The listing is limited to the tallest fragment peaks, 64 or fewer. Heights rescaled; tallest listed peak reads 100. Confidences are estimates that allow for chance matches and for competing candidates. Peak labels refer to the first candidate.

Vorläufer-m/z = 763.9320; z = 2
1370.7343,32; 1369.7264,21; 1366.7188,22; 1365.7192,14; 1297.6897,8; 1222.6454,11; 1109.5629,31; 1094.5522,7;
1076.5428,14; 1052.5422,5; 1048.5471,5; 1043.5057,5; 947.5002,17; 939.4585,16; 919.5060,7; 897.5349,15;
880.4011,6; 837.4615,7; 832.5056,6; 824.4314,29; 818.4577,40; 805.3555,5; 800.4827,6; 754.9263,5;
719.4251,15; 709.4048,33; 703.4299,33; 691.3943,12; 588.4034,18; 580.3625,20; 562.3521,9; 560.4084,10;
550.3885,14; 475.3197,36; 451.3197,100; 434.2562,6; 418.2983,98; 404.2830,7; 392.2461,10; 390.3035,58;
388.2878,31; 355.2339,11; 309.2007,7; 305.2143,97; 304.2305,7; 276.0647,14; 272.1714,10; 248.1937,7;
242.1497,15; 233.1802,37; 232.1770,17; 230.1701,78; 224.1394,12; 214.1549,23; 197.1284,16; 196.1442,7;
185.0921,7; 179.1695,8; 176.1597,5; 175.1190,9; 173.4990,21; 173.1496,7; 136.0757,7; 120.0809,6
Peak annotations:
y1 +K(tmtpro)	451.3197
y2 +E	580.3625
y3 +E	709.4048
y4 +D	824.4314
y5 +D	939.4585
y6 +L	1052.5422
y7 +G	1109.5629
b1 +(tmtpro)-I	418.2983
b2 +G	475.3197
b3 +L	588.4034
b4 +D	703.4299
b5 +D	818.4577
b6 +E	947.5002
b7 +E	1076.5428
y2-H2O	562.3521
y3-H2O	691.3943
a1	390.3035
a3	560.4084
a6	919.5060
a7	1048.5471
precursor-H2O(2+)	754.9263
whole tag	305.2143
Rank 1: (tmtpro)-IGLDDEEK(tmtpro)
How sure: almost certain
Formula: C54[13C]14H113N11[15N]4O23 | Monoisotopic mass: 1525.8485 Da | Error: +0.6 ppm | Explained intensity: 55% | Cleavages seen: 7 of 7 | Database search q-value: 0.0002 | Measured neutral mass: 1525.849 Da | Order taken from the database: none

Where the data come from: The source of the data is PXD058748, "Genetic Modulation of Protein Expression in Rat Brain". Source species: Rattus norvegicus. Sample conditions: material: whole brain. The proteins were cleaved with trypsin. MS instrument: Orbitrap Fusion | fragmentation: HCD.